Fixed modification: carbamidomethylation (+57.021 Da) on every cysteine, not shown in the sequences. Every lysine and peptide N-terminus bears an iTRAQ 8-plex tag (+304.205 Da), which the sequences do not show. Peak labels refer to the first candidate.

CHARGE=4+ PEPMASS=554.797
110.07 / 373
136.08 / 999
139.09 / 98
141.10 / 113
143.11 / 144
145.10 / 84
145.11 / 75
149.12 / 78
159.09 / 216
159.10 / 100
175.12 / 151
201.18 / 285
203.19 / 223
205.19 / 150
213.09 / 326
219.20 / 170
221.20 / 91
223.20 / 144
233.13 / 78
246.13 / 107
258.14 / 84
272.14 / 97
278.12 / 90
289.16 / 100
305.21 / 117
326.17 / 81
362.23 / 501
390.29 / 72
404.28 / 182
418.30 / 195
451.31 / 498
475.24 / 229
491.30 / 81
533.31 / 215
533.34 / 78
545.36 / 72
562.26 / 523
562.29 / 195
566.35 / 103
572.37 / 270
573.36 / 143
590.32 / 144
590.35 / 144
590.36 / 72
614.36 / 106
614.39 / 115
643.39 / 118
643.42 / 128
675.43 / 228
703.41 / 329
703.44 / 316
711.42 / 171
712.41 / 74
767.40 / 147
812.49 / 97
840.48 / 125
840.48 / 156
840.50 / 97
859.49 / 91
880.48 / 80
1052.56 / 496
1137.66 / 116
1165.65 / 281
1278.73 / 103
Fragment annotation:
110.07  immonium H
136.08  immonium Y
159.09  immonium W
175.12  y1
272.14  y2-NH3
289.16  y2
305.21  cleaved tag
326.17  internal PDL
390.29  a1
418.30  b1
475.24  y3
533.31  b2
562.26  y4
590.35  b3
703.44  b4
712.41  b10-H2O++
812.49  a5
840.48  b5
1052.56  b7
1137.66  a8
1165.65  b8
1278.73  b9
Candidates, best first: {"LDGLHPDLIYNVSWNR": "almost certain, 99%"}
Calculated mass: 2215.1693 Da | From protein: Coronin (CORO1B, A0ABI8A6A9)

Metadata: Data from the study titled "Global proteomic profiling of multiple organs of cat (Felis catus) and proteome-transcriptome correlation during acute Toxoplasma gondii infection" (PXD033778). Sample source (organism): Felis catus. Recorded for this sample: time: 7 days post-infection. Protease used: trypsin. Instrument for these spectra: TripleTOF 5600.